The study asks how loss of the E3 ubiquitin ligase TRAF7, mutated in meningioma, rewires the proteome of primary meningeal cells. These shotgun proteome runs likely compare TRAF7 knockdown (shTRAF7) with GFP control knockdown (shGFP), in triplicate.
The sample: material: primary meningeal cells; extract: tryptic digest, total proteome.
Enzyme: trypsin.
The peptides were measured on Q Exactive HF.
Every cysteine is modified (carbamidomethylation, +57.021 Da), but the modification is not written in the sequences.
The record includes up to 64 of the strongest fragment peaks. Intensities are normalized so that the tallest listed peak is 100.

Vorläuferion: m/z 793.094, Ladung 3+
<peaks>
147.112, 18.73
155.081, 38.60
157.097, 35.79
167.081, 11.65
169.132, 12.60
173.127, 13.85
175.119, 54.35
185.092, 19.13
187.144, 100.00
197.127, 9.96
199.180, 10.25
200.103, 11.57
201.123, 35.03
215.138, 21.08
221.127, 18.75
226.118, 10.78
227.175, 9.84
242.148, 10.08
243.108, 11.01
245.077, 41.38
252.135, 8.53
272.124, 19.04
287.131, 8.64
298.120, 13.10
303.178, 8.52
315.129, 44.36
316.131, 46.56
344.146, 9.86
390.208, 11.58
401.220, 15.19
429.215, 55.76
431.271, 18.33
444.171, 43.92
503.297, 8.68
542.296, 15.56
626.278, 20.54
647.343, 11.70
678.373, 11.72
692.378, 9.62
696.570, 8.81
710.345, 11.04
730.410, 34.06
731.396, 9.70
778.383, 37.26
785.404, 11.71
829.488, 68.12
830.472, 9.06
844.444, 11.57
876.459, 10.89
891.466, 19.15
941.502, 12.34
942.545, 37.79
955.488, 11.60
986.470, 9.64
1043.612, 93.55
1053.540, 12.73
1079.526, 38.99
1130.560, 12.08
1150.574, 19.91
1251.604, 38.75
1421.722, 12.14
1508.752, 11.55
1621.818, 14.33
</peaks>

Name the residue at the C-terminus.
K, lysine.

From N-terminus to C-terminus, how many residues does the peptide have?
It contains 23 residues.

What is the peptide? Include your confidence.
TLPSMLILSGLTAGMLMTDAGRK
Match probability: 0.99
Other candidates: none

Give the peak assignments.
187.144 is a2, 429.215 is internal LPSM, 316.131 is internal PSM, 1079.526 is y10, 1251.604 is y12, 778.383 is y7, 215.138 is b2, 1150.574 is y11, 891.466 is y8, 147.112 is y1, 431.271 is y4, 542.296 is internal PSMLI, 1621.818 is y16, 298.120 is internal PSM-H2O, 1421.722 is y14, 647.343 is y6, 1508.752 is y15, 197.127 is b2-H2O

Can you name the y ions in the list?
y1, y4, y6, y7, y8, y10, y11, y12, y14, y15 and y16.